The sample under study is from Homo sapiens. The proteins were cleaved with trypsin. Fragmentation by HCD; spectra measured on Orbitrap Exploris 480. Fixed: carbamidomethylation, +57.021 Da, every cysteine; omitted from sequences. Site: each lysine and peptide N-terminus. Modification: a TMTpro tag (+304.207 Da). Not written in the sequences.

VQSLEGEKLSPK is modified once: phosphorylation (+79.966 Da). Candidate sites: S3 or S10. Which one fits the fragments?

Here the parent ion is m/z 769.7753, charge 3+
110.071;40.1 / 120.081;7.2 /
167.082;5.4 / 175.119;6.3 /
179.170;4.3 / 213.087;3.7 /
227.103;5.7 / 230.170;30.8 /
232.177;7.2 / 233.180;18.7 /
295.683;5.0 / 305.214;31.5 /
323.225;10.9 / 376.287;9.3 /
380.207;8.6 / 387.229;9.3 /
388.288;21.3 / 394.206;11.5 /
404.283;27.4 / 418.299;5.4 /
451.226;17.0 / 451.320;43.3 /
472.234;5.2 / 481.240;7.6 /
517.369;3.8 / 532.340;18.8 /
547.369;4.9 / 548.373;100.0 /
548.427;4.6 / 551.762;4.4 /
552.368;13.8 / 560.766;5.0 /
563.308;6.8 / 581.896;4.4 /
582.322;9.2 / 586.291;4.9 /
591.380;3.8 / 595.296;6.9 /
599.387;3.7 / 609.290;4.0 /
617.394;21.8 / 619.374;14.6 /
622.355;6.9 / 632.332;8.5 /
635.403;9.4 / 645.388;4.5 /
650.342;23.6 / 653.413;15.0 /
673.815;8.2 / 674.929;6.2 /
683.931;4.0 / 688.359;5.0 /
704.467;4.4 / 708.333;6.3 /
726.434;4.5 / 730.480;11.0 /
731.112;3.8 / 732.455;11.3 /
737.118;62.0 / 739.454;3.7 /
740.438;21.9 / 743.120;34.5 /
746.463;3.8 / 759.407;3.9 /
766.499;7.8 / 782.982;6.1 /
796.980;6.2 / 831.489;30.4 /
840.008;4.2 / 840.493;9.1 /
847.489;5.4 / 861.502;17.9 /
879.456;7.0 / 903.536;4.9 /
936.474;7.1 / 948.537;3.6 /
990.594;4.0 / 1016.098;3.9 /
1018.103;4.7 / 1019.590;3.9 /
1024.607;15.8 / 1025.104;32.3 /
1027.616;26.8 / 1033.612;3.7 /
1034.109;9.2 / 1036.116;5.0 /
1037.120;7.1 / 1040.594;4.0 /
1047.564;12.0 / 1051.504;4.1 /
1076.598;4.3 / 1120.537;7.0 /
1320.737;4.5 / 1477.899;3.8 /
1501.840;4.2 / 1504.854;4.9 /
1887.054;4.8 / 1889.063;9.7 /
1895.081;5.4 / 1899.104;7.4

b3 at 619.374, b8++ at 740.438 and b5 at 861.502 can be matched with the modification on S10, but not with it on S3. The modified residue is S10: VQSLEGEKLS[Phospho]PK.

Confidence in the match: 0.99
Ions assigned:
451.320  y1
548.373  y2
404.283  b1
532.340  b2
619.374  b3
732.455  b4
861.502  b5
1047.564  b7
740.438  b8++
796.980  b9++
617.394  y3-H3PO4
730.480  y4-H3PO4
581.896  y5-H3PO4++
674.929  y7-H3PO4++
1477.899  y8-H3PO4
739.454  y8-H3PO4++
903.536  y11-H3PO4++
831.489  b10-H3PO4++
376.287  a1
591.380  a3
704.467  a4
737.118  parent-H3PO4+++
305.214  cleaved tag